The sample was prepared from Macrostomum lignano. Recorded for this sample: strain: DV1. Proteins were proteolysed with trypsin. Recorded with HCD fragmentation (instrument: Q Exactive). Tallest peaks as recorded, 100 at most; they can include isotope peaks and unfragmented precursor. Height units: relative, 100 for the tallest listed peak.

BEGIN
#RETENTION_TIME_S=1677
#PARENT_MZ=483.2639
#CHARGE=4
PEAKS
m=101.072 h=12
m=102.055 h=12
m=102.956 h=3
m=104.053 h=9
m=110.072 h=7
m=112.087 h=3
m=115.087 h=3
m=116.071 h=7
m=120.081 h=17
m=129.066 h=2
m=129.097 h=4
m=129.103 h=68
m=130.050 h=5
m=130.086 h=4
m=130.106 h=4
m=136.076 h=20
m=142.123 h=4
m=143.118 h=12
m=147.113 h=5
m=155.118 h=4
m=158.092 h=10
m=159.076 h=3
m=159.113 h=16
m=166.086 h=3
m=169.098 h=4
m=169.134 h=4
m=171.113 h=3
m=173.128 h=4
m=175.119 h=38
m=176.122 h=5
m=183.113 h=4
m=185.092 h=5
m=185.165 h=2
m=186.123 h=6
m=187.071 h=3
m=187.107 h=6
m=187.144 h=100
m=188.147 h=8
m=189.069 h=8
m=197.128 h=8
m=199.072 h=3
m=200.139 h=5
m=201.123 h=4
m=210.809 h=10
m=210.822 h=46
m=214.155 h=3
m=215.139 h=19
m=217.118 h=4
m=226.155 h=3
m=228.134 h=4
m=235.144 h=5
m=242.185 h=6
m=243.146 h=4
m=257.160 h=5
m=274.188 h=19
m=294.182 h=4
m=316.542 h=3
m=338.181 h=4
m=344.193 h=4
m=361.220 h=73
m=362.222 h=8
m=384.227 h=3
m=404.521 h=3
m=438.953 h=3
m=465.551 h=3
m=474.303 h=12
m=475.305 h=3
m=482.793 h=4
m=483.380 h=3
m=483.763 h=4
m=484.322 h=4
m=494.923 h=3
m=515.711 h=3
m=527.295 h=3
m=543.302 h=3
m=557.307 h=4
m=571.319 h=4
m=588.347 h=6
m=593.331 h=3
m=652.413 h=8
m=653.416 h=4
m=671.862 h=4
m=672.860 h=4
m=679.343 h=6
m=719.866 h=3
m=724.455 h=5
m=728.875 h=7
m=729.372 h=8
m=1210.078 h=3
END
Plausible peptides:
1) TLGGKEIRQETENISVR | 90%
Formula: C80H140N26O29 | Error: -0.8 ppm | Matched intensity: 55% | Backbone bonds with an ion: 6 of 16 | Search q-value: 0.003 | Observed mass: 1929.026 Da
Fragment ions: Q immonium (101.07), E immonium (102.06), R-NH3 immonium (112.09), int LG-CO (143.12), y1-NH3 (158.09), int SV-CO (159.11), int SV-H2O (169.10), int LG (171.11), int IS-CO (173.13), y1 (175.12), y1 M+1 (176.12), int IS-H2O (183.11), int GK (186.12), int SV (187.11), a2 (187.14), a2 M+1 (188.15), b2-H2O (197.13), int NI-CO (200.14), int IS (201.12), b2 (215.14), int NI (228.13), int GGK (243.15), y2-NH3 (257.16), y2 (274.19), y3-NH3 (344.19), y3 (361.22), y3 M+1 (362.22), y4 (474.30), y4 M+1 (475.31), int EIRQ (527.30), y5-NH3 (571.32), y5 (588.35), b13-H2O++ (719.87), b13++ (728.88), b13++ M+1 (729.37)